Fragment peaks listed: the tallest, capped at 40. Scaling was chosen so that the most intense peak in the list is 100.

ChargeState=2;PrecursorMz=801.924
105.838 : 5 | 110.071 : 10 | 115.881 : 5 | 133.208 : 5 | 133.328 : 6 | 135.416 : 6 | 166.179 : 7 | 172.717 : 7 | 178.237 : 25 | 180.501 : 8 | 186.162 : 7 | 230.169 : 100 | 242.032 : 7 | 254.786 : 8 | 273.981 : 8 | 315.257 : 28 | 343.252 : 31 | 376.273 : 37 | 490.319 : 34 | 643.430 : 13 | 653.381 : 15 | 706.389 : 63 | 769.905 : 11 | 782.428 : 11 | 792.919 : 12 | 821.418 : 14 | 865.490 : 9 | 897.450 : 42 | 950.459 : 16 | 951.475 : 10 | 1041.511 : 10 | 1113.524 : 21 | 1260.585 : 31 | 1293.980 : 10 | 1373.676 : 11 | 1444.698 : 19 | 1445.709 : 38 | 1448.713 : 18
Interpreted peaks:
* 230.169 = cleaved tag
* 706.389 = y5+
* 897.450 = b5+
* 376.273 = y1+
* 490.319 = b2+
* 1260.585 = y9+
* 343.252 = b1+
* 315.257 = a1+
* 1113.524 = y8+
* 950.459 = y7+
* 653.381 = b3+
* 821.418 = y6+
* 792.919 = prec-H2O++
* 782.428 = b4+
* 1041.511 = b7+
Match: [TMT6plex]-LFYEDGSGEK[TMT6plex]
Certainty: 0.99
Next best: none
Elemental formula: C67[13C]8H113N13[15N]2O23; Theoretical neutral mass: 1601.8343 Da; Share of listed intensity explained: 65%; Protein match: Sema domain-containing protein (UBA7, A0ABI7ZKW7); Location: 169-178; Stretches of unproven order: G6-S7, G8-E9

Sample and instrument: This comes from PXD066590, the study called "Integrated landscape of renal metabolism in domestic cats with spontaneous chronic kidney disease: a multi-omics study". Organism: Felis catus. Sample details: material: kidney cortex. Digestion enzyme: trypsin. What were the spectra measured on? Orbitrap Fusion Lumos.